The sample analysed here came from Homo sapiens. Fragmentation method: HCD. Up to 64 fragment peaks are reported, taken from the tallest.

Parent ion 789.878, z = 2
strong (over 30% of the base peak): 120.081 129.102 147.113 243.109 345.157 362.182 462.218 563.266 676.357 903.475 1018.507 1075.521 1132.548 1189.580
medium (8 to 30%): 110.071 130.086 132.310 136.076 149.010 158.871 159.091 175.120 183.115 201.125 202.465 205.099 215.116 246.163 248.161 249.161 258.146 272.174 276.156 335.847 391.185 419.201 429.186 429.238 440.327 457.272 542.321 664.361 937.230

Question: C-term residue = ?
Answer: Lysine, K.

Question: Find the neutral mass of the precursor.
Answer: 1577.741 Da; that is (m/z − 1.00728) times 2.

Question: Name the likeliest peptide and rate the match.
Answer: FGGGAGGGDGGILTAN(deam)EK
Probability: 0.99

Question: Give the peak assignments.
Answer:
| m/z | ion |
|---|---|
| 147.113 | y1 |
| 276.156 | y2 |
| 391.185 | y3 |
| 462.218 | y4 |
| 563.266 | y5 |
| 676.357 | y6 |
| 903.475 | y9 |
| 1018.507 | y10 |
| 1075.521 | y11 |
| 1132.548 | y12 |
| 1189.580 | y13 |
| 205.099 | b2 |
| 129.102 | y1-18 |
| 130.086 | y1-17 |
| 258.146 | y2-18 |
| 429.186 | b6-18 |
| 243.109 | int GGGA |
| 120.081 | Imm-F |

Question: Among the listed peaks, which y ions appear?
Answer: y1, y2, y3, y4, y5, y6, y9, y10, y11, y12 and y13.